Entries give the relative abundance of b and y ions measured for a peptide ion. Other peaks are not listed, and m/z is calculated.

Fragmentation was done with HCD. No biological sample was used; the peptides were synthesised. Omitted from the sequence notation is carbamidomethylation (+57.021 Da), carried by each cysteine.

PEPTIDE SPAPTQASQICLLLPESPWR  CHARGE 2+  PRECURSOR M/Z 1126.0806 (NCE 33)
175.119 8 y1
185.092 16 b2
256.129 12 b3
458.251 7 y3
545.283 23 y4
582.288 5 b6
653.325 6 b7
674.326 4 y5
771.378 100 y6
884.462 27 y7
997.547 16 y8
1110.631 10 y9
1270.661 36 y10
1383.745 18 y11
1511.804 13 y12
1598.836 21 y13
1669.873 15 y14

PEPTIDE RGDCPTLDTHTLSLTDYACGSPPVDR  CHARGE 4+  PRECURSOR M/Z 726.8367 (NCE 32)
175.119 20 y1
243.637 2 y4 2+
290.146 2 y2
292.164 28 y5 2+
329.157 7 b3
335.680 1 y6 2+
344.148 2 b6 2+
389.214 2 y3
444.206 6 y8 2+
486.267 21 y4
489.187 2 b4
577.256 7 b10 2+
583.320 69 y5
618.769 9 y11 2+
627.780 17 b11 2+
670.352 18 y6
673.314 1 b18 3+
684.322 13 b12 2+
687.288 2 b6
727.373 100 y7
727.838 25 b13 2+
784.380 6 b14 2+
800.372 3 b7
825.893 12 y15 2+
834.904 6 b15 2+
887.404 30 y8
892.418 82 b16 2+
915.399 18 b8
958.441 8 y9
973.949 14 b17 2+
1009.468 10 b18 2+
1016.447 5 b9
1089.483 1 b19 2+
1153.505 5 b10
1254.553 2 b11
1367.637 2 b12

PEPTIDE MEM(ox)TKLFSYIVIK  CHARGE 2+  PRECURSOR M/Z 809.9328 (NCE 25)
147.113 100 y1
260.197 100 y2
359.265 67 y3
509.173 33 b4
574.262 67 b9 2+
630.804 67 b10 2+
679.891 100 y11 2+
680.338 67 b11 2+
750.352 33 b6
869.513 67 y7
982.597 100 y8
1147.516 33 b9
1211.740 33 y10
1260.600 67 b10
1359.669 67 b11
1472.753 33 b12

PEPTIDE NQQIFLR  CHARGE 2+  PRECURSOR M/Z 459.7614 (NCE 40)
175.119 84 y1
243.109 22 b2
288.203 40 y2
371.167 7 b3
435.271 100 y3
548.355 71 y4
676.414 50 y5
804.473 3 y6

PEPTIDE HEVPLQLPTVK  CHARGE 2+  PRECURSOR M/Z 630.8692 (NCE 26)
147.113 4 y1
246.181 4 y2
267.109 74 b2
347.229 1 y3
366.177 67 b3
409.232 1 b7 2+
444.282 26 y4
448.284 5 y8 2+
497.818 1 y9 2+
557.366 4 y5
576.314 3 b5
685.424 3 y6
704.373 8 b6
798.508 1 y7
817.457 19 b7
895.561 100 y8
994.630 57 y9
1015.557 4 b9
1114.625 4 b10
1123.672 21 y10

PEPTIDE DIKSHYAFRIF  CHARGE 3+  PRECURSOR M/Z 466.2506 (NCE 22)
166.086 8 y1
229.118 11 b2
291.156 14 b5 2+
372.687 24 b6 2+
408.206 13 b7 2+
408.724 21 y6 2+
435.271 3 y3
477.253 4 y7 2+
520.769 17 y8 2+
559.791 1 b9 2+
581.304 29 b5
582.340 26 y4
584.817 100 y9 2+
616.333 3 b10 2+
641.359 3 y10 2+
653.377 39 y5
816.440 11 y6